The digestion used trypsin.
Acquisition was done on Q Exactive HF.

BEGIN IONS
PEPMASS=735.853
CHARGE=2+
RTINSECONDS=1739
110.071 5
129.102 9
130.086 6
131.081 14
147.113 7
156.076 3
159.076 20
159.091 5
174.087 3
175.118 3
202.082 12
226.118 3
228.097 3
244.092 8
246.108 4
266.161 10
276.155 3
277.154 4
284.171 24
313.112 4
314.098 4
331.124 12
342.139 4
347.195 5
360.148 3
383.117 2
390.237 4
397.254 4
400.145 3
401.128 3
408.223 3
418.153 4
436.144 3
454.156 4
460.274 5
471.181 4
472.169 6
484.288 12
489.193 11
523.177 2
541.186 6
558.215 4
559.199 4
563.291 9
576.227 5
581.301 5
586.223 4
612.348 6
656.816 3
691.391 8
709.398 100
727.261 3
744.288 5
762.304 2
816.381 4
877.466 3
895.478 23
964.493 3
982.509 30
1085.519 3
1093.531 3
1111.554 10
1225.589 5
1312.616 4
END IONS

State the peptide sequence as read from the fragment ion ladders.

With m/z 735.853 and charge 2+, the precursor has a neutral mass of 1469.691 Da.

In the y series, reading runs from the C-terminus and begins at water plus a proton (19.018):
y1 147.113: +128.095 = K
y2 284.171: +137.058 = H
y3 397.254: +113.083 = L/I
y4 484.288: +87.034 = S
y5 612.348: +128.060 = Q
y6 709.398: +97.050 = P
y7 895.478: +186.080 = W
y8 982.509: +87.031 = S
y9 1111.554: +129.045 = E
y10 1225.589: +114.035 = N
y11 1312.616: +87.027 = S
Difference between MH+ and the last y ion: 158.08 = a gap that may be A + S, or G + T (this step gives no order)

b series, read from the N-terminus, starting from a proton (1.007):
b2 159.076: +158.069 = a gap that may be A + S, or G + T (this step gives no order)
b3 246.108: +87.032 = S
b4 360.148: +114.040 = N
b5 489.193: +129.045 = E
b6 576.227: +87.034 = S
b7 762.304: +186.077 = W

What the steps support is {158.069}SNESWPQSLHK; they leave the rest open. Each L may be isoleucine.

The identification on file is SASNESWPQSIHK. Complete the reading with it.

158.069 = SA (calculated 158.069)
The whole peptide comes to 1469.690 Da, against 1469.691 measured.

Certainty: 99%
Identified fragments:
m/z 110.071: imm(H)
m/z 129.102: y1-H2O
m/z 130.086: y1-NH3
m/z 131.081: a2
m/z 147.113: y1
m/z 159.076: b2
m/z 159.091: imm(W)
m/z 174.087: internal SN-CO
m/z 202.082: internal SN
m/z 226.118: internal PQ
m/z 228.097: b3-H2O
m/z 244.092: internal NE
m/z 246.108: b3
m/z 266.161: y2-H2O
m/z 284.171: y2
m/z 313.112: internal SNE-H2O
m/z 331.124: internal SNE
m/z 342.139: b4-H2O
m/z 360.148: b4
m/z 397.254: y3
m/z 418.153: internal SNES
m/z 471.181: b5-H2O
m/z 472.169: b5-NH3
m/z 484.288: y4
m/z 489.193: b5
m/z 558.215: b6-H2O
m/z 559.199: b6-NH3
m/z 563.291: internal PQSIH
m/z 576.227: b6
m/z 612.348: y5
m/z 656.816: y11++
m/z 691.391: y6-H2O
m/z 709.398: y6
m/z 744.288: b7-H2O
m/z 762.304: b7
m/z 877.466: y7-H2O
m/z 895.478: y7
m/z 964.493: y8-H2O
m/z 982.509: y8
m/z 1093.531: y9-H2O
m/z 1111.554: y9
m/z 1225.589: y10
m/z 1312.616: y11